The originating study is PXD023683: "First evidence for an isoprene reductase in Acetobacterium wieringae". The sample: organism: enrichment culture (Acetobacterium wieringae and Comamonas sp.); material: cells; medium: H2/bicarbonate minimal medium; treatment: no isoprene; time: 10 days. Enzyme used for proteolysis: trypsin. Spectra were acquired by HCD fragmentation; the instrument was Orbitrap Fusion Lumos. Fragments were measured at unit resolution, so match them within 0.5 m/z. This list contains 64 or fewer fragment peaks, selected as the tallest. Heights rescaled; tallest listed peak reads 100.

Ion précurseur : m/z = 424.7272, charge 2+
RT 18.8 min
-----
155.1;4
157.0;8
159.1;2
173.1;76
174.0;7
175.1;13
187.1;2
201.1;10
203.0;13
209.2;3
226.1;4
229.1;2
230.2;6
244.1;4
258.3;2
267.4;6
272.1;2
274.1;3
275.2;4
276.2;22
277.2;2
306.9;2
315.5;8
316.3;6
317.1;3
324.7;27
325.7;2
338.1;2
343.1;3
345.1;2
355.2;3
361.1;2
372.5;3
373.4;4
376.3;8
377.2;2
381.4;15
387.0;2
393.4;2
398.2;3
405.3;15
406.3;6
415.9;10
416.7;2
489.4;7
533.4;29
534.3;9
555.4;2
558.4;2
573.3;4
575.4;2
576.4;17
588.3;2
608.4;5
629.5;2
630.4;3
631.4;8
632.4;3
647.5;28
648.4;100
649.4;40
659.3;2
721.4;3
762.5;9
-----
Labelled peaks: 648.4 [y5], 173.1 [a2], 649.4 [y5 13C], 533.4 [y4], 324.7 [y5(2+)], 276.2 [y2], 381.4 [y6(2+)], 405.3 [y3], 175.1 [y1], 415.9 [parent-18(2+)], 201.1 [b2], 534.3 [y4 13C], 631.4 [y5-17], 316.3 [b3], 573.3 [b5], 630.4 [y5-18], 632.4 [y5-17 13C]
Proposed peptides:
- SIDKETR (99%)
Modifications: none
Chemical formula: C34H61N11O14
Calculated monoisotopic mass: 847.4399 Da
Mass error: -0.1 ppm
Bond coverage: 6 of 6
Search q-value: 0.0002
Measured neutral mass: 847.440 Da